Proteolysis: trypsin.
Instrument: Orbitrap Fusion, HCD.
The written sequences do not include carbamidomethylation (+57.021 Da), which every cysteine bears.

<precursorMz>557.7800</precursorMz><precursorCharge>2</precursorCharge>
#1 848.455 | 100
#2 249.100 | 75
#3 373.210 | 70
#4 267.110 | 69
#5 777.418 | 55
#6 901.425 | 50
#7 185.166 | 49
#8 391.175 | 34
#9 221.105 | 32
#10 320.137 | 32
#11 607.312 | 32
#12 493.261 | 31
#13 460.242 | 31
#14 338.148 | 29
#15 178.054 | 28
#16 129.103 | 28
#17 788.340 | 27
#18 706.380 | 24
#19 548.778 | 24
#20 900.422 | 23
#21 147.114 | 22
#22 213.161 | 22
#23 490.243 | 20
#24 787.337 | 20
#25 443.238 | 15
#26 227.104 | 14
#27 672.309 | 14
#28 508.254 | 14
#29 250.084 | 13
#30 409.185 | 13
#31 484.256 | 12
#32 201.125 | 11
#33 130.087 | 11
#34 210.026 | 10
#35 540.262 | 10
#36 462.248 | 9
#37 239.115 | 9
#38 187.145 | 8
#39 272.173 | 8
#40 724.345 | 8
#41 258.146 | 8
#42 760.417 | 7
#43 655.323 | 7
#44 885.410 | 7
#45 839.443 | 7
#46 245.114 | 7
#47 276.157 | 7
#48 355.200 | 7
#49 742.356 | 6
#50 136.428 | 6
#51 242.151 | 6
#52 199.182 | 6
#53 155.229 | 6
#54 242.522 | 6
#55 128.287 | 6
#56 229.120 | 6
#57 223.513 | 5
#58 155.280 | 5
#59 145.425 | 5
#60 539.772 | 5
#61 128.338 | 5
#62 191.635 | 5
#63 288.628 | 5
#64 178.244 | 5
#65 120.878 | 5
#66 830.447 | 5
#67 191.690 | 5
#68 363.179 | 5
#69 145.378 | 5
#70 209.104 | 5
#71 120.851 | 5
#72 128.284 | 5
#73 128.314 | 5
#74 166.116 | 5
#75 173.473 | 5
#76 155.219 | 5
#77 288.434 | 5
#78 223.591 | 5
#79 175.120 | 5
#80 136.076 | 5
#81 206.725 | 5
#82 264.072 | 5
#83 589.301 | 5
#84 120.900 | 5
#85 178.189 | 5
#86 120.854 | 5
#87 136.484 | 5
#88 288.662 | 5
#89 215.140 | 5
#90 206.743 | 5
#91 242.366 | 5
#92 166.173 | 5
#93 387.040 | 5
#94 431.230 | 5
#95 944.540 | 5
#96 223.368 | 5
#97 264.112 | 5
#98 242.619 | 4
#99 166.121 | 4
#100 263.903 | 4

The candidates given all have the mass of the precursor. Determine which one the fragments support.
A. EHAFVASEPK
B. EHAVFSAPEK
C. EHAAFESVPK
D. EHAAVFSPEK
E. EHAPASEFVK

D, namely EHAAVFSPEK.

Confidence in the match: 99%
Explained peaks:
- y1, 147.114
- y2, 276.157
- y3, 373.210
- y4, 460.242
- y5, 607.312
- y6, 706.380
- y7, 777.418
- y8, 848.455
- y9^2+, 493.261
- b2, 267.110
- b3, 338.148
- b4, 409.185
- b5, 508.254
- b6, 655.323
- b7, 742.356
- y1-H2O, 129.103
- y1-NH3, 130.087
- y2-H2O, 258.146
- y3-H2O, 355.200
- y5-H2O, 589.301
- y8-H2O, 830.447
- y9-H2O^2+, 484.256
- b2-H2O, 249.100
- b3-H2O, 320.137
- b4-H2O, 391.175
- b5-H2O, 490.243
- b7-H2O, 724.345
- a2, 239.115
- parent-H2O^2+, 548.778
- internal-HA, 209.104
- internal-PE, 227.104
- internal-AAV, 242.151
- internal-VFSP, 431.230